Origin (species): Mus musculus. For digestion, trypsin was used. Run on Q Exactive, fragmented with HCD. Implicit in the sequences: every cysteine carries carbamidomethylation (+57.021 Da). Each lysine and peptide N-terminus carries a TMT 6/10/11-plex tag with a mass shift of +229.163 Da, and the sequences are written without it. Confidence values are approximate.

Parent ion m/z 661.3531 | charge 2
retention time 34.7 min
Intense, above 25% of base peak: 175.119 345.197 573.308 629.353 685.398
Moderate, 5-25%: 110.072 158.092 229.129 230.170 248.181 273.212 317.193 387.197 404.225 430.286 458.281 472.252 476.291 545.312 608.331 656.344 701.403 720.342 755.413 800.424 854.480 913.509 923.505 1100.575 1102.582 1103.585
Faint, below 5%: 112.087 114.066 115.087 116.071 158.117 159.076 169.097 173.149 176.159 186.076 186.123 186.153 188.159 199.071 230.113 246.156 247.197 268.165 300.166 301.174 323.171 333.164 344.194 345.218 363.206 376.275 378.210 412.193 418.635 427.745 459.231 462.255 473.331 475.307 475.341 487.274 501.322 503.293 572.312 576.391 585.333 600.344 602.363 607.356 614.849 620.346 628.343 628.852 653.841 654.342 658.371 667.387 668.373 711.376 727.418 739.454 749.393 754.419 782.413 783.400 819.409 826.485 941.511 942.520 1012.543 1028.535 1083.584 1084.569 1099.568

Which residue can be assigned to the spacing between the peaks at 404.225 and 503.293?
The match is valine (V): gap 99.068, residue mass 99.068.

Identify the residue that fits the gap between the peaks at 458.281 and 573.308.
The spacing comes out at 115.027. That corresponds to asparagine (N) with deamidation, residue mass 115.027.

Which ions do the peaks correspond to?
m/z 175.119: y1+ +R
m/z 246.156: y2+ +A
m/z 317.193: y3+ +A
m/z 404.225: y4+ +S
m/z 503.293: y5+ +V
m/z 602.363: y6+ +V
m/z 749.393: y7+ +M[+15.9949]
m/z 345.197: b1+ +D
m/z 458.281: b2+ +L
m/z 573.308: b3+ +N[+0.9840]
m/z 720.342: b4+ +M[+15.9949]
m/z 819.409: b5+ +V
m/z 158.092: y1-NH3+
m/z 229.129: y2-NH3+
m/z 300.166: y3-NH3+
m/z 387.197: y4-NH3+
m/z 585.333: y6-NH3+
m/z 685.398: y7-CH4SO+
m/z 800.424: y8-CH4SO+
m/z 913.509: y9-CH4SO+
m/z 656.344: b4-CH4SO+
m/z 755.413: b5-CH4SO+
m/z 854.480: b6-CH4SO+
m/z 941.511: b7-CH4SO+
m/z 1083.584: b9-CH4SO+
m/z 430.286: a2+
m/z 545.312: a3+
m/z 629.353: parent-CH4SO++
m/z 230.113: int(SAA)
m/z 112.087: imm(R-NH3)
m/z 230.170: cleaved tag

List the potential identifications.
DLN[+0.9840]M[+15.9949]VVSAAR
Confidence: 0.99

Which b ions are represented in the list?
b1, b2, b3, b4 and b5.

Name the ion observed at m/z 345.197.
The m/z 345.197 peak is b1+, meaning the first residue (D), charge 1+.